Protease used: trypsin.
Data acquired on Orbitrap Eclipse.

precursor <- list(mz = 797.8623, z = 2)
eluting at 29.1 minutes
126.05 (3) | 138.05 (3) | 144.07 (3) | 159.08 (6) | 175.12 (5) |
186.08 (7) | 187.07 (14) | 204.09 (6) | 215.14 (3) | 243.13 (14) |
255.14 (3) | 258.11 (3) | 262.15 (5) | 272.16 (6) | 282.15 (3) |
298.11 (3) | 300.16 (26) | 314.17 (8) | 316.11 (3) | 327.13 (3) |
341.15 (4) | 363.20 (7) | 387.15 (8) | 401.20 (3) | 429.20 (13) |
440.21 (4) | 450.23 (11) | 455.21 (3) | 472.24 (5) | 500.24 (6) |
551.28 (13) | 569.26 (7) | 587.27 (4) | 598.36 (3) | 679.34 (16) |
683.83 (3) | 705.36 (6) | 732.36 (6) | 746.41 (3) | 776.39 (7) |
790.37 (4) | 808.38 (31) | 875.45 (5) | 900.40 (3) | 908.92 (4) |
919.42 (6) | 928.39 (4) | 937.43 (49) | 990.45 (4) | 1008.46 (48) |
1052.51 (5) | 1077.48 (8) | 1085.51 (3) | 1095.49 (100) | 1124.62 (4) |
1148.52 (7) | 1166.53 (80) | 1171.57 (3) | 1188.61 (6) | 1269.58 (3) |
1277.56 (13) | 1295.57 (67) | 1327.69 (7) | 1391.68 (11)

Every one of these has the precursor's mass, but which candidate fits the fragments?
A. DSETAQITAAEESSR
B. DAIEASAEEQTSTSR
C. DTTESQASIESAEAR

Answer: B

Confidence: firm, 99%
Fragment assignments: 159.08 a2+ | 175.12 y1+ | 187.07 b2+ | 215.14 IE-CO internal | 243.13 IE internal | 258.11 EQ internal | 262.15 y2+ | 272.16 a3+ | 282.15 b3-H2O+ | 300.16 b3+ | 314.17 AIE internal | 363.20 y3+ | 387.15 EEQ internal | 401.20 a4+ | 429.20 b4+ | 450.23 y4+ | 472.24 a5+ | 500.24 b5+ | 551.28 y5+ | 569.26 b6-H2O+ | 587.27 b6+ | 679.34 y6+ | 790.37 y7-H2O+ | 808.38 y7+ | 919.42 y8-H2O+ | 937.43 y8+ | 990.45 y9-H2O+ | 1008.46 y9+ | 1077.48 y10-H2O+ | 1095.49 y10+ | 1148.52 y11-H2O+ | 1166.53 y11+ | 1277.56 y12-H2O+ | 1295.57 y12+